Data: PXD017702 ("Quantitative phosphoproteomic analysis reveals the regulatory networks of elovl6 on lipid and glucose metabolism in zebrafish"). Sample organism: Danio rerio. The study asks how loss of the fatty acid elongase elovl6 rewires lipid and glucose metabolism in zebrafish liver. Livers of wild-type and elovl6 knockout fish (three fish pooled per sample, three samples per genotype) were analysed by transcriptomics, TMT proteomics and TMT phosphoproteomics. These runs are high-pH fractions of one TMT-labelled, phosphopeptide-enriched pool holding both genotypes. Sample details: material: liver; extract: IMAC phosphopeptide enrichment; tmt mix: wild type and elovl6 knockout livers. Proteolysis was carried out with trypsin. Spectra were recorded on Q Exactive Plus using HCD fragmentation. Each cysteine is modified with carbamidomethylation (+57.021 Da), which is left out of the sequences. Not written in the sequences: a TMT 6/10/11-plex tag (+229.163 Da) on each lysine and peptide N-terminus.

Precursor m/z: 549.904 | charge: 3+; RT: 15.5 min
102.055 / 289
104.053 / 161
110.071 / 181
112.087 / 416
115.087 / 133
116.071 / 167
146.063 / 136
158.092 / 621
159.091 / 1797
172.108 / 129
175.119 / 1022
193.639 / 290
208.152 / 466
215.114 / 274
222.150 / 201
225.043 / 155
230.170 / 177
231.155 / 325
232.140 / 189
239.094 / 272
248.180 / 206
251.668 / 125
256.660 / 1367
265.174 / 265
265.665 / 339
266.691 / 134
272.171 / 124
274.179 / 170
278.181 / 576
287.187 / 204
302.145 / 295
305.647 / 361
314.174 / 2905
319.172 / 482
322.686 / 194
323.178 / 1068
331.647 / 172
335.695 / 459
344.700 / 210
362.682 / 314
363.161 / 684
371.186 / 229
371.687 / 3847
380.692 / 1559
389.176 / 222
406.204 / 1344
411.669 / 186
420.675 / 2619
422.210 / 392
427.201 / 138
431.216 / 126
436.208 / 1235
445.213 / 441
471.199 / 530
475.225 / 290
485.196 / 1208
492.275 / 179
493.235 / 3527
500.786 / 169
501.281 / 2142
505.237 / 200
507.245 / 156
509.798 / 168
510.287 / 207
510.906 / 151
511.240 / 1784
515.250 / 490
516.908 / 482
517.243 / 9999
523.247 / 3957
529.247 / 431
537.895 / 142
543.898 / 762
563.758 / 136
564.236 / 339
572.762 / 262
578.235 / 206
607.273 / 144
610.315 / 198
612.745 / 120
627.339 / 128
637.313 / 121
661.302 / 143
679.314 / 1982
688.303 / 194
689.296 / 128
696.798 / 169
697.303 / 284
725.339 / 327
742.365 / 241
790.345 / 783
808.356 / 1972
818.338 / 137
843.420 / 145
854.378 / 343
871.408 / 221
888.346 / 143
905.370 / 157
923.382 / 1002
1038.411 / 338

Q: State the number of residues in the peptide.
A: A total of 12 residues.

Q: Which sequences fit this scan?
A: RGS(+79.97)DDEWSSSGR (prob. 0.99)

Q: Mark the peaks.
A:
102.055 → immonium E
112.087 → immonium R-NH3
158.092 → y1-NH3
159.091 → immonium W
175.119 → y1
193.639 → b1²⁺
215.114 → y2-NH3
222.150 → b2²⁺
230.170 → cleaved tag
232.140 → y2
256.660 → b3-H3PO4²⁺
302.145 → y3-NH3
305.647 → b3²⁺
314.174 → b4-H3PO4²⁺
319.172 → y3
331.647 → y6-NH3²⁺
363.161 → b4²⁺
371.687 → b5-H3PO4²⁺
389.176 → y4-NH3
406.204 → y4
411.669 → b5-H2O²⁺
420.675 → b5²⁺
436.208 → b6-H3PO4²⁺
475.225 → y5-H2O
485.196 → b6²⁺
493.235 → y5
517.243 → parent-H3PO4³⁺
529.247 → b7-H3PO4²⁺
543.898 → parent-H2O³⁺
572.762 → b8-H3PO4²⁺
578.235 → b7²⁺
612.745 → b8-H2O²⁺
627.339 → b4-H3PO4
661.302 → y6-H2O
679.314 → y6
688.303 → b11-H3PO4²⁺
742.365 → b5-H3PO4
790.345 → y7-H2O
808.356 → y7
871.408 → b6-H3PO4
905.370 → y8-H2O
923.382 → y8
1038.411 → y9

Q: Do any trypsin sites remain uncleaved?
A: The enzyme failed to cut after R1, giving a count of 1.

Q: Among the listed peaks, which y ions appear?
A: y1, y2, y3, y4, y5, y6, y7, y8 and y9.

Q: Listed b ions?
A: b1, b2, b3, b4, b5, b6 and b7.